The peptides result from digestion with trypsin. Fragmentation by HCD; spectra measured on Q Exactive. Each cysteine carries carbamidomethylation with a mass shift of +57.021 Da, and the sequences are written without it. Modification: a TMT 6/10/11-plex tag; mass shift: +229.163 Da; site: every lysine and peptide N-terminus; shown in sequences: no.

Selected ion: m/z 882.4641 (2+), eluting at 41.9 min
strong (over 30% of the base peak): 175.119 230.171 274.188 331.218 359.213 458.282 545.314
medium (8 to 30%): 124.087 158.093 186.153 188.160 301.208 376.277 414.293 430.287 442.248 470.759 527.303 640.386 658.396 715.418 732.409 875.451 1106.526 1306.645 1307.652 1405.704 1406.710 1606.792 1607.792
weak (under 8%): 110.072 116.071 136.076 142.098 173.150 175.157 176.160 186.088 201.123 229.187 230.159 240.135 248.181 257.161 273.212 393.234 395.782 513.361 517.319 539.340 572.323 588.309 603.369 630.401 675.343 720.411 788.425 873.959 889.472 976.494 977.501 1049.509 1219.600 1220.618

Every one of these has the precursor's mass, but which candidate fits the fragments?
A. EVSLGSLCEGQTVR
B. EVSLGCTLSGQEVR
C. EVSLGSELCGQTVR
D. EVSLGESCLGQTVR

Answer: B
Ion matches (b and y): 12 for A, 18 for B, 12 for C and 12 for D.

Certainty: near certain, 99%
Annotated peaks:
| m/z | ion |
|---|---|
| 158.093 | y1-NH3 |
| 175.119 | y1 |
| 186.088 | int(GQ) |
| 201.123 | int(SL) |
| 230.171 | tag ion |
| 257.161 | y2-NH3 |
| 274.188 | y2 |
| 331.218 | a1 |
| 359.213 | b1 |
| 430.287 | a2 |
| 458.282 | b2 |
| 517.319 | a3 |
| 527.303 | b3-H2O |
| 545.314 | b3 |
| 588.309 | y5 |
| 630.401 | a4 |
| 640.386 | b4-H2O |
| 658.396 | b4 |
| 675.343 | y6 |
| 715.418 | b5 |
| 788.425 | y7 |
| 875.451 | b6 |
| 889.472 | y8 |
| 976.494 | b7 |
| 977.501 | b7 M+1 |
| 1049.509 | y9 |
| 1106.526 | y10 |
| 1219.600 | y11 |
| 1306.645 | y12 |
| 1307.652 | y12 M+1 |
| 1405.704 | y13 |
| 1406.710 | y13 M+1 |